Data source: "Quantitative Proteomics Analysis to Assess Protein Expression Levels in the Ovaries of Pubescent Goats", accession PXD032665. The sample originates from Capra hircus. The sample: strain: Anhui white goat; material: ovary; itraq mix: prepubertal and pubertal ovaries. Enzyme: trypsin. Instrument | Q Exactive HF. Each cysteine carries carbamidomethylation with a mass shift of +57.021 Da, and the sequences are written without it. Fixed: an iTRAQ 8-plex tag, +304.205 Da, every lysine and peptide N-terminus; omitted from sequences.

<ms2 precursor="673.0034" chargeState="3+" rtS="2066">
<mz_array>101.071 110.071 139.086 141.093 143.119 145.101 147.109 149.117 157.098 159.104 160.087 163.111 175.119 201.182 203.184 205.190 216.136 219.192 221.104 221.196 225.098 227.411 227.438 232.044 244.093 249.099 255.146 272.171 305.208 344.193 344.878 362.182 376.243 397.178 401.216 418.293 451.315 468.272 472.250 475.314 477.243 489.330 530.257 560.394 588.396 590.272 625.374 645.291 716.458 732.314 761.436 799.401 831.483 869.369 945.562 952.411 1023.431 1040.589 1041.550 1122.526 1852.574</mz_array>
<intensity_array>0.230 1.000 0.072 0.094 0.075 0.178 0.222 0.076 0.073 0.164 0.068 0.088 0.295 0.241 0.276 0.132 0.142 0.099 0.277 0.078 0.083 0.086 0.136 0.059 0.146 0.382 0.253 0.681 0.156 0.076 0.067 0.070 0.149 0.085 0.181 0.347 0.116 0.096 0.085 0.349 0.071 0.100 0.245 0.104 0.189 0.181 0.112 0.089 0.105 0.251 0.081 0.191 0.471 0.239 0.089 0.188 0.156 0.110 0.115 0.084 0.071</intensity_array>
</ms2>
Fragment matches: 175.119: y1 +R, 272.171: y2 +P, 401.216: y3 +E, 530.257: y4 +E, 645.291: y5 +D, 732.314: y6 +S, 869.369: y7 +H, 418.293: b1 +I, 475.314: b2 +G, 588.396: b3 +L, 716.458: b4 +Q, 831.483: b5 +D, 255.146: y2-NH3, 952.411: y8-CH4SO, 225.098: internal HS, 244.093: internal QD, 101.071: Imm-Q, 110.071: Imm-H
Peptide candidates:
* IGLQDVAM(+15.99)HSDEEPR [confident]
Modified residues: oxidation on M8
Elemental formula: C77[13C]7H137N24[15N]O30S
Theoretical neutral mass: 2015.9889 Da
Bonds covered: 12 of 14
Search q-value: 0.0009
Residues the ladder does not order: V6-M8